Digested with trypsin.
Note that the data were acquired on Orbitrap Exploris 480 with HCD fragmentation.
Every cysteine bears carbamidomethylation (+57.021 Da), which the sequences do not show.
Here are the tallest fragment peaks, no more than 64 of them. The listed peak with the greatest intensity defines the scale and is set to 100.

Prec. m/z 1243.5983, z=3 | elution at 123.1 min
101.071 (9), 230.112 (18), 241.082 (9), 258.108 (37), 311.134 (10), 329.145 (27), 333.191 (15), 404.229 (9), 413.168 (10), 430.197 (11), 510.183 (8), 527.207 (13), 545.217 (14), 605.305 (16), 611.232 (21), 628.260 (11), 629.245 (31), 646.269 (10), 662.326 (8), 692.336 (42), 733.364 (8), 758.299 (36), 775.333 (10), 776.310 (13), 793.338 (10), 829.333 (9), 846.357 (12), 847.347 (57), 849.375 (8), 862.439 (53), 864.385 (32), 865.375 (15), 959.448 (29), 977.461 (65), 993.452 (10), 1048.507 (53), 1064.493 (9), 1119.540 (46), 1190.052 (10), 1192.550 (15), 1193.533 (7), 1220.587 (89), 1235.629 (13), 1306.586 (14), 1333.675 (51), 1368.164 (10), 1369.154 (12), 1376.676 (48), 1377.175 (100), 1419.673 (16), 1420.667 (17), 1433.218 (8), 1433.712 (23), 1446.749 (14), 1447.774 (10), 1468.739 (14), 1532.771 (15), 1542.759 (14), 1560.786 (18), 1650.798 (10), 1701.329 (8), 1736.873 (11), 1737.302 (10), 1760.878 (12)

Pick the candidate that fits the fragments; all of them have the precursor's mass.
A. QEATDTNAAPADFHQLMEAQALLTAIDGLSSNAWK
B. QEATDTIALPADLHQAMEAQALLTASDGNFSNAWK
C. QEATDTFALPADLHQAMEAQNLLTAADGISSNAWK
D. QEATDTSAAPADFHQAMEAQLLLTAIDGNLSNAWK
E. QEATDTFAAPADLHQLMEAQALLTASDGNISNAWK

Answer: C, QEATDTFALPADLHQAMEAQNLLTAADGISSNAWK.

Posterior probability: 99%
Peak labels: 1377.175 = b26^2+ isotope, 1220.587 = y12, 977.461 = b9, 847.347 = b8-NH3, 862.439 = y8, 1048.507 = y10, 1333.675 = y13, 1376.676 = b26^2+, 1119.540 = y11, 692.336 = y6, 258.108 = b2, 864.385 = b8, 629.245 = b6-NH3, 959.448 = b9-H2O, 329.145 = b3, 1433.712 = y27^2+ isotope, 230.112 = a2, 1560.786 = y15, 605.305 = y5, 333.191 = y2, 545.217 = b5, 1468.739 = y28^2+, 1446.749 = y14, 527.207 = b5-H2O, 776.310 = b7-NH3, 846.357 = b8-H2O, 430.197 = b4, 628.260 = b6-H2O, 646.269 = b6, 413.168 = b4-NH3, 1190.052 = b22-NH3^2+, 311.134 = b3-H2O, 793.338 = b7, 1368.164 = b26-NH3^2+, 775.333 = b7-H2O, 404.229 = y3, 241.082 = b2-NH3, 101.071 = a1, 1433.218 = y27^2+, 662.326 = internal-PADLHQ